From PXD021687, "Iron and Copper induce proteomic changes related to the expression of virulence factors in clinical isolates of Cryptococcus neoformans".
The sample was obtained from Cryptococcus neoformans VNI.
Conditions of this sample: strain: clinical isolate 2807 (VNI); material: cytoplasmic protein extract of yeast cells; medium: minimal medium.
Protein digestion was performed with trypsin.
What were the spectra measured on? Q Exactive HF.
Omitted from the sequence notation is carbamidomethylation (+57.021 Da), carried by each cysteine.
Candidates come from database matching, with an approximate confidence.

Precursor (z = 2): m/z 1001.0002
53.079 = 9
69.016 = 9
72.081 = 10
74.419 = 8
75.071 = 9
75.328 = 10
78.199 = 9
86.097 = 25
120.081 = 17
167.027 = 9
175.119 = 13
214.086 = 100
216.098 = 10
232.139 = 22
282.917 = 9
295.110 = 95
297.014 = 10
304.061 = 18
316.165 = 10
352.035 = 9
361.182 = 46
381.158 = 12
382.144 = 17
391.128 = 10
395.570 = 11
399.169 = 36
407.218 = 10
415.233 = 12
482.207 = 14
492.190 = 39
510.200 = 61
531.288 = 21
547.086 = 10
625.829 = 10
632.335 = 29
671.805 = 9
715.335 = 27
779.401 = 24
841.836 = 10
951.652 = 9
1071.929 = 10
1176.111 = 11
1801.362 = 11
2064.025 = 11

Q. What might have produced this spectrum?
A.
#1 FM[+15.9949]SQPFAVAQVFTGIEGR	99%

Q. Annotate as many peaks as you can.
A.
y1 175.119
y2 232.139
y3 361.182
y5 531.288
y6 632.335
y7 779.401
b2 295.110
b3 382.144
b4 510.200
b4-18 492.190
a4 482.207
internal SQ 216.098
internal PFA 316.165
internal PFAV 415.233
V immonium 72.081
L/I immonium 86.097
F immonium 120.081

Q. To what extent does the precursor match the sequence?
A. Taking 1000.9986 as the calculated m/z, the error equals +1.6 ppm.

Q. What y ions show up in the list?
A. y1, y2, y3, y5, y6 and y7.